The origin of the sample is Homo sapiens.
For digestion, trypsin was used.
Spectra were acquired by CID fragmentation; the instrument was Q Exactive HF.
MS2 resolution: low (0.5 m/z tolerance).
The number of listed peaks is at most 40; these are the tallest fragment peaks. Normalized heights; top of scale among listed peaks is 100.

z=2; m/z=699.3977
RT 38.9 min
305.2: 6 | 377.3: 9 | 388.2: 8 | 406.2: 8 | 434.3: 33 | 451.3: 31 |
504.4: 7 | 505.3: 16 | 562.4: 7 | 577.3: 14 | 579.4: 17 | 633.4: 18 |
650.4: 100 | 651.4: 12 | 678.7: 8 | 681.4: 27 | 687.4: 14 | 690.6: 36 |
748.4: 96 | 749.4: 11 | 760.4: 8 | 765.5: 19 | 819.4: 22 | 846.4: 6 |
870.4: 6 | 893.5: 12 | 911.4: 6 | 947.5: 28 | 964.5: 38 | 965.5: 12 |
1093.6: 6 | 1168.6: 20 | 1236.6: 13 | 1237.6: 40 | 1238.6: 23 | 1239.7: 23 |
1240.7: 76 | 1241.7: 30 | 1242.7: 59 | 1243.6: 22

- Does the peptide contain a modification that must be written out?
  Yes. Modification entry: a TMTpro tag on the N-terminus and a TMTpro tag on K7.

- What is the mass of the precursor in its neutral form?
  The value is 1396.781 Da, the product of (m/z − 1.00728) and 2.

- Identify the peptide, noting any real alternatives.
  (tmtpro)-EAQDAQK(tmtpro) 99%

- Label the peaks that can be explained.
  406.2 (a1), 434.3 (b1), 451.3 (y1), 505.3 (b2), 562.4 (y2-NH3), 579.4 (y2), 633.4 (b3), 650.4 (y3), 651.4 (y3 M+1), 690.6 (p-H2O++), 748.4 (b4), 749.4 (b4 M+1), 765.5 (y4), 819.4 (b5), 893.5 (y5), 947.5 (b6), 964.5 (y6), 965.5 (y6 M+1)

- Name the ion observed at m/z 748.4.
  The signal at m/z 748.4 is annotated b4: the first 4 residues (EAQD), charge 1+.